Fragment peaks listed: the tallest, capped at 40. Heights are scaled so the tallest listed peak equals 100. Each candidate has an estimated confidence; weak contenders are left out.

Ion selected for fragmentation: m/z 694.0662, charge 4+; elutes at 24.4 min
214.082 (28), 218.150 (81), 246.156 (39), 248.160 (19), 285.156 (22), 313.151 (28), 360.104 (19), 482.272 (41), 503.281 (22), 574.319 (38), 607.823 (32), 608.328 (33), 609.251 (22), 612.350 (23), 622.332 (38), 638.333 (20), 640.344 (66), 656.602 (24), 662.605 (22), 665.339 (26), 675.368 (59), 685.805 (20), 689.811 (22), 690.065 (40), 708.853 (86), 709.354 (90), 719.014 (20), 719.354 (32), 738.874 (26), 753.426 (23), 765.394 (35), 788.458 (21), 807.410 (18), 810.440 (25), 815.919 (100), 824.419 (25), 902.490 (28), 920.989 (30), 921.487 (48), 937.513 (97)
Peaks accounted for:
218.15: y2 +AK
503.28: y5 +GLD
574.32: y6 +A
675.37: y7 +T
788.46: y8 +L
902.49: y9 +N
719.01: y19+++
360.10: b3 +EDD
662.61: b16+++
689.81: precursor-NH3++++
690.07: precursor-NH3++++ isotope
719.35: y19+++ isotope
Putative peptide: EDDMQHDFYRPGGWHNLTAGLDAK (probable)
Molecular formula: C121H173N35O39S
Mass error: +0.2 ppm
Bonds covered: 8 of 23
Protein's organism: Caulobacter vibrioides
Observed mass: 2772.236 Da

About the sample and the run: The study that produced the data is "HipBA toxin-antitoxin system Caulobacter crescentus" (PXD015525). The sample is from Caulobacter vibrioides NA1000. Cells lysed by pressure disruption, TCA/acetone protein precipitation, Lys-C/trypsin digestion, SCX fractionation, Fe-IMAC phosphopeptide enrichment; nano-LC C18 reversed phase, Q Exactive data-dependent MS/MS, positive mode. Sample details: strain: NA1000; material: cells; genotype: wild type; time: exponential phase; medium: PYE; extract: SCX fraction, IMAC phosphopeptide enrichment. Cleavage enzyme: trypsin. The measurements used Q Exactive as the mass spectrometer and HCD for fragmentation.